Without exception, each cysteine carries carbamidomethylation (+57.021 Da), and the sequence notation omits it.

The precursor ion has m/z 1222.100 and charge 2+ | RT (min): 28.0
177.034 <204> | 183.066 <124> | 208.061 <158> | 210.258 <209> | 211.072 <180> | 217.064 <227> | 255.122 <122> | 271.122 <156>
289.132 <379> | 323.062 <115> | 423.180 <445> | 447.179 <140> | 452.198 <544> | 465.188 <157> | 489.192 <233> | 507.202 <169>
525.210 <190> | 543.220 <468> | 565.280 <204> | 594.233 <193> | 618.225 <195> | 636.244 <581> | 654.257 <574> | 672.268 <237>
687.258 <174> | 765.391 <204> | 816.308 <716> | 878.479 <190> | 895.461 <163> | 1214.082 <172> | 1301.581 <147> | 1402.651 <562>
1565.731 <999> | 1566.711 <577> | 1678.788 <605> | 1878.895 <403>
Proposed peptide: CKYISLIYTNYEAGKDDYVK (0.90)
Mods: only the fixed ones | Calculated mass: 2442.1777 Da | Share of listed intensity explained: 41% | Bonds covered: 8 of 19 | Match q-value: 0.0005 | Protein match: Glutathione S-transferase P (GSTP1, P09211) | Position in protein: 102-121 | Protein's organism: Homo sapiens | Measured neutral mass: 2442.185 Da
Annotation:
271.12: b2-H2O
289.13: b2
452.20: b3
565.28: b4
765.39: b6
878.48: b7
895.46: y8
1301.58: y11
1402.65: y12
1565.73: y13
1678.79: y14
1878.90: y16

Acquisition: The sample material stems from Homo sapiens. Experimental condition: material: cell lysate GST pull-down; extract: GST affinity purification, tryptic peptides. Proteolysis: trypsin. Instrument used: Q Exactive. Fragmentation used: HCD.